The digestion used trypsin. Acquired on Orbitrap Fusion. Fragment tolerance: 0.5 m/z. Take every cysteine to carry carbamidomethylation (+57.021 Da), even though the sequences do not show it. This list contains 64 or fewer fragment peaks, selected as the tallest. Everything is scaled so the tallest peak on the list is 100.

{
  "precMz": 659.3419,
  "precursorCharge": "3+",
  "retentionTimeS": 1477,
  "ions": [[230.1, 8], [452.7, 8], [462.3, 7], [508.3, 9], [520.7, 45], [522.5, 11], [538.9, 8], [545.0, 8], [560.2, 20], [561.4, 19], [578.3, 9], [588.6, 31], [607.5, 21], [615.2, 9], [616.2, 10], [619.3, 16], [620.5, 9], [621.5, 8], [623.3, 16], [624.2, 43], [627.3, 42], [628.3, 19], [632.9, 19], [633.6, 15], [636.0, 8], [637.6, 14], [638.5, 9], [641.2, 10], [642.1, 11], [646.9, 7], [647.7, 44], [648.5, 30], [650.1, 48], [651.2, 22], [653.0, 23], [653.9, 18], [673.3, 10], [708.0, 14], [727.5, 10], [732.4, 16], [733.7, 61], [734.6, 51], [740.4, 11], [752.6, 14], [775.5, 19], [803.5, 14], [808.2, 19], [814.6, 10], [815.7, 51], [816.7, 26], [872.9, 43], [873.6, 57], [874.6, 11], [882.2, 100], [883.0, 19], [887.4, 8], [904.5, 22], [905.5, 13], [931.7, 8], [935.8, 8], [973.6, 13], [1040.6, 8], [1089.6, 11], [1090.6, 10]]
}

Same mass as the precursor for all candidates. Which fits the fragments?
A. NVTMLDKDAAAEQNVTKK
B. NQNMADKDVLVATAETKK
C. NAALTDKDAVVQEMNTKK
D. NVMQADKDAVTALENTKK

D, that is, NVMQADKDAVTALENTKK. Looking at matched b and y ions, we get 2 for A, 4 for B, 4 for C and 11 for D.

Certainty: 99%
Peak annotations: 619.3 -> y5; 732.4 -> y6; 803.5 -> y7; 904.5 -> y8; 452.7 -> y8++; 752.6 -> y14++; 545.0 -> y15+++; 882.2 -> y16++; 588.6 -> y16+++; 931.7 -> y17++; 973.6 -> b9; 623.3 -> b12++; 887.4 -> y8-NH3; 641.2 -> b6-H2O; 578.3 -> b11-H2O++; 905.5 -> y8 isotope